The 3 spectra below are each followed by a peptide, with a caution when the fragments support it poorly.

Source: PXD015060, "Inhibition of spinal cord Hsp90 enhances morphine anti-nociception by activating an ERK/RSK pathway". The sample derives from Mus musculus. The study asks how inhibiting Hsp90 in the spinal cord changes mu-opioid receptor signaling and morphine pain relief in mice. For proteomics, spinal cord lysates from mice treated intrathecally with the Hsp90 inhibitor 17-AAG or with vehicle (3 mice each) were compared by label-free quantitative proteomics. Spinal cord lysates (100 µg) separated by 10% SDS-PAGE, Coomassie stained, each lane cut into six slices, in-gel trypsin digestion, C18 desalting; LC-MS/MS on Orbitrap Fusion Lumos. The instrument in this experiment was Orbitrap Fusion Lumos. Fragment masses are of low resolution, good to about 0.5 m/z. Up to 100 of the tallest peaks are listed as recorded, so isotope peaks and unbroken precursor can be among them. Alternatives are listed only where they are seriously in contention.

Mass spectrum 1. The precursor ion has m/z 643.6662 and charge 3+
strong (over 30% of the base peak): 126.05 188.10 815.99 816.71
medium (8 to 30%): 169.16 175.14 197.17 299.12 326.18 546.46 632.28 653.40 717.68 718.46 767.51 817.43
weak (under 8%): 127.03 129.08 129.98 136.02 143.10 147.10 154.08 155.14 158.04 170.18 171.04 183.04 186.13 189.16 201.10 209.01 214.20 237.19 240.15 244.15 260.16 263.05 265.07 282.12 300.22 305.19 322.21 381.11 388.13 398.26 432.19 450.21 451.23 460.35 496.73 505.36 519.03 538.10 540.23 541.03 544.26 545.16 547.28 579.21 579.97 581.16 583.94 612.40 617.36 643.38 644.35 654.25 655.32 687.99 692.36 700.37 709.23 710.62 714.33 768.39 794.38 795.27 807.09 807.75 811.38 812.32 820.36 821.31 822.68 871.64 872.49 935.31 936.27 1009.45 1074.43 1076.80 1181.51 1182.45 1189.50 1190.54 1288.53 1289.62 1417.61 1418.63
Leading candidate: K(+42.01)QPVEVDRDQLEQFR (0.95)
Mods: acetylation on K1; Formula: C83H133N25O28; Calculated monoisotopic mass: 1927.9752 Da; Precursor mass error: +0.8 ppm; Organism: Mus musculus
Fragment annotation: y13++ (815.99) | y8++ or b9-H2O++ (546.46) | b2+ (299.12) | y10++ (653.40) | y1+ (175.14) | y12++ (767.51) | b8-H2O+++ (326.18) | y11++ (717.68) | y3+ (450.21) | a1+ (143.10) | b2-NH3+ (282.12) | y7+ (935.31) | y4+ (579.21) | y5+ (692.36) | y7+ isotope (936.27) | y2+ (322.21)

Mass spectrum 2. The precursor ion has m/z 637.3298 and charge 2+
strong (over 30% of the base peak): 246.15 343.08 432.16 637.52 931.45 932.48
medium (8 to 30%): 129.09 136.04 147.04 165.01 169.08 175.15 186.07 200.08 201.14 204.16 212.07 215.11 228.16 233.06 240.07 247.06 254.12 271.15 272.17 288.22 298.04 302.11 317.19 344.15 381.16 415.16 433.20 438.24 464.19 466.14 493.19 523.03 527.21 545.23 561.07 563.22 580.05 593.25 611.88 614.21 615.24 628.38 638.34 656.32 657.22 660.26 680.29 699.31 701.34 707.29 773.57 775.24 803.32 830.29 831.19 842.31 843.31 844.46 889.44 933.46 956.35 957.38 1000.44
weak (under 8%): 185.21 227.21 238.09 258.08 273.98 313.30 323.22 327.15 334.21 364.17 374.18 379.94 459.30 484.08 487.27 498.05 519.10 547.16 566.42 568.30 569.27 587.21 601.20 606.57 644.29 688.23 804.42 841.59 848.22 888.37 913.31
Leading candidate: unknown

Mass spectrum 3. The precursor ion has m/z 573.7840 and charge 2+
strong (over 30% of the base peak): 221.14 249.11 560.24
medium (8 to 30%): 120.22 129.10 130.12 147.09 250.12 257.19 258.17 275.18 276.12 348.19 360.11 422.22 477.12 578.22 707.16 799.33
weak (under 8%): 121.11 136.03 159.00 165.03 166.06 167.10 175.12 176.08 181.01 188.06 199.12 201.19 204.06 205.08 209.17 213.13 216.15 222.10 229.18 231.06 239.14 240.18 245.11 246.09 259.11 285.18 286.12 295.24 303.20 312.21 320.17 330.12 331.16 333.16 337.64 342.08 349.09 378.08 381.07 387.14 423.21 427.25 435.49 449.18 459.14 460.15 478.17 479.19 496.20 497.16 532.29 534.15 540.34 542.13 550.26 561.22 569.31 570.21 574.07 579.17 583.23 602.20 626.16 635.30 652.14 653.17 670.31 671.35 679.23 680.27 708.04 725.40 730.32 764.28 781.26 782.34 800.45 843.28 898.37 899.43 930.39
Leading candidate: (-17.03)-QHVETFFQK (0.99)
Mods: ammonia loss on the N-terminus; Formula: C54H75N13O15; Calculated monoisotopic mass: 1145.5506 Da; Precursor mass error: +2.5 ppm; Organism: Mus musculus
Fragment annotation: b2+ (249.11) | a2+ (221.14) | b5-H2O+ (560.24) | b3+ (348.19) | y2-NH3+ (258.17) | b4+ (477.12) | y1-H2O+ (129.10) | y1+ (147.09) | y2-H2O+ (257.19) | y3+ (422.22) | b5+ (578.22) | y6+ (799.33) | y2+ (275.18) | imm F (120.22) | y5+ (670.31) | a3+ (320.17) | y7+ (898.37) | y4+ (569.31) | y3+ isotope (423.21) | b4-H2O+ (459.14) | b4+ isotope (478.17) | y6+ isotope (800.45) | b3-H2O+ (330.12) | b5+ isotope (579.17) | y5+ isotope (671.35) | b2-H2O+ (231.06) | y7+ isotope (899.43) | y4+ isotope (570.21)